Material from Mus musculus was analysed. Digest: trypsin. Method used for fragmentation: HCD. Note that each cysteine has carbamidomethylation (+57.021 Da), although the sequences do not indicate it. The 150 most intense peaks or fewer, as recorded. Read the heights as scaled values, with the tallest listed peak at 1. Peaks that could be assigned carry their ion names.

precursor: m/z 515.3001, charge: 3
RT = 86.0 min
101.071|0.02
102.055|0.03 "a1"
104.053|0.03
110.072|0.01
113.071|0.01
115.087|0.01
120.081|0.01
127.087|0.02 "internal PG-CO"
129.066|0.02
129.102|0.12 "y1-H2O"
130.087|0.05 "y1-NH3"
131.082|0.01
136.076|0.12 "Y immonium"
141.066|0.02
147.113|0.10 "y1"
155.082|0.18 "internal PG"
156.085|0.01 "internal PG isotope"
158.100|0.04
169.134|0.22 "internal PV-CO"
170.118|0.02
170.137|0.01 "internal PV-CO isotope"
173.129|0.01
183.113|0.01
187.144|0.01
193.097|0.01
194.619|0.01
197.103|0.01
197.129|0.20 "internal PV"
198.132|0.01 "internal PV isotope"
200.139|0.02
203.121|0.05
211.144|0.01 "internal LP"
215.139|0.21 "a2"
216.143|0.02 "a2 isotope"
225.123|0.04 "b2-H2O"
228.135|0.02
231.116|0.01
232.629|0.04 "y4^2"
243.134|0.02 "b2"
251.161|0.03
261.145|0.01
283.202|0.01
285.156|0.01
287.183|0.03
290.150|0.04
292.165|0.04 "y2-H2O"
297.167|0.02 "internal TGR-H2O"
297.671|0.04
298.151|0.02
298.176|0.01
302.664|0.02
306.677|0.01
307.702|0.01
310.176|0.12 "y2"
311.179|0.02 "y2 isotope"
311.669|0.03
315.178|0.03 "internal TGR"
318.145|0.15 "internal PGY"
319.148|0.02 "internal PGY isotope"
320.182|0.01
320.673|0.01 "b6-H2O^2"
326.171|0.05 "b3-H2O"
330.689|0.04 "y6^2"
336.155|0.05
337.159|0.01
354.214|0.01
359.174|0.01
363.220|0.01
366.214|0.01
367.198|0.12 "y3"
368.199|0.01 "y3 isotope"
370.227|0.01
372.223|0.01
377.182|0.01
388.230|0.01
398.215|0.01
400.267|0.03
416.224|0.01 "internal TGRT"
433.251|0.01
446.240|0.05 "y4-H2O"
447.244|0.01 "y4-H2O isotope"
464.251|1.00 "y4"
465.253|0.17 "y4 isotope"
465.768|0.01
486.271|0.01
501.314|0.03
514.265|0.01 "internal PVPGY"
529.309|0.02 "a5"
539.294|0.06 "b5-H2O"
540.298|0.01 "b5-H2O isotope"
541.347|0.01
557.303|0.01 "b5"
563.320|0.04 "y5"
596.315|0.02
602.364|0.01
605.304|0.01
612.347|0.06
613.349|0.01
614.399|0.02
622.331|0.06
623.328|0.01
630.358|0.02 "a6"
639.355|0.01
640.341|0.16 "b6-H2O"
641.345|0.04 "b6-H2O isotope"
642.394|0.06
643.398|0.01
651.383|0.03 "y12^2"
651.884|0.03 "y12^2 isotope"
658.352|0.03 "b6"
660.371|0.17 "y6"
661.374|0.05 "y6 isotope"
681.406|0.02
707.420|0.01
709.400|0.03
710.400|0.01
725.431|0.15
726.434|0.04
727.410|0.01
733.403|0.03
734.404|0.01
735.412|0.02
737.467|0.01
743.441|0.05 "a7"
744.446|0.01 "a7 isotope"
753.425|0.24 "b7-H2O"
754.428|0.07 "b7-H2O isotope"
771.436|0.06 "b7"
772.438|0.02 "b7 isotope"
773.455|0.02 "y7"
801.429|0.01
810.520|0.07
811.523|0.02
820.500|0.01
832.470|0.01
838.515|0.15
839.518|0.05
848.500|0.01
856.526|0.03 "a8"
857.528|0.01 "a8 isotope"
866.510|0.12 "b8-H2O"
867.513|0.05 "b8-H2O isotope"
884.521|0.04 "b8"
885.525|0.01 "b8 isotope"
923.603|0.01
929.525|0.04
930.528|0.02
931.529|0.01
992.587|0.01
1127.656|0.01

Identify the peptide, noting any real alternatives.
1. ELTGRTLLPVPGYK: 99%

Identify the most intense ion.
m/z 464.251 is identified as y4, representing the last 4 residues (PGYK), charge 1+.

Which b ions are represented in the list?
b2, b5, b6, b7 and b8.